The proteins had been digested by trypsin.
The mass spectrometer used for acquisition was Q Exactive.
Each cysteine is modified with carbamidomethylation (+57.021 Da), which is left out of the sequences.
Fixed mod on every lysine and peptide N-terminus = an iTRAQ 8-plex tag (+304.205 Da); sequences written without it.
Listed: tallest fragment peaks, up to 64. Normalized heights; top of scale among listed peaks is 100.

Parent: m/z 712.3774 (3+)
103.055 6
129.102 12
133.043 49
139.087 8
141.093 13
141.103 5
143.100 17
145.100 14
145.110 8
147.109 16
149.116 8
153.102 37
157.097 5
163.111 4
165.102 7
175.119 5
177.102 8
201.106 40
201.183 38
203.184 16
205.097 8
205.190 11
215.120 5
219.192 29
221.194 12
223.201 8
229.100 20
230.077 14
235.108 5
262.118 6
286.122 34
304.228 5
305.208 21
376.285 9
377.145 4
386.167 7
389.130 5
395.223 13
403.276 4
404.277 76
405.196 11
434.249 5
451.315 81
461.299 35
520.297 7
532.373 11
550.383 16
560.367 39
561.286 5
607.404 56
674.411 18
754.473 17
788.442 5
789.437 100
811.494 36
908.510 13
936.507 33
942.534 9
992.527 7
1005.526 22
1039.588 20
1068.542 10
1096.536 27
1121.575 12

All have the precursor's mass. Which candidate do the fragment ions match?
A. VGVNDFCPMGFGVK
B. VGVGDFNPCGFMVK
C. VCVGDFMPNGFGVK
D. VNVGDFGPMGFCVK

Pick A, VGVNDFCPMGFGVK.

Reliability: 99%
Annotated peaks:
789.437  b5+
451.315  y1+
404.277  b1+
607.404  y3+
133.043  immonium C(cam)
201.106  internal-PM-CO
560.367  b3+
811.494  y5+
461.299  b2+
286.122  internal-PMG
936.507  b6+
1096.536  b7+
305.208  whole tag
229.100  internal-PM
1039.588  y7+
674.411  b4+
754.473  y4+
550.383  y2+
230.077  internal-ND
908.510  a6+
129.102  internal-GV-CO
532.373  a3+
1068.542  a7+
376.285  a1+
942.534  y6+
177.102  internal-GF-CO
205.097  internal-GF
386.167  internal-GVND
520.297  y7++
262.118  internal-GFG
157.097  internal-GV
389.130  internal-CPM
377.145  internal-NDF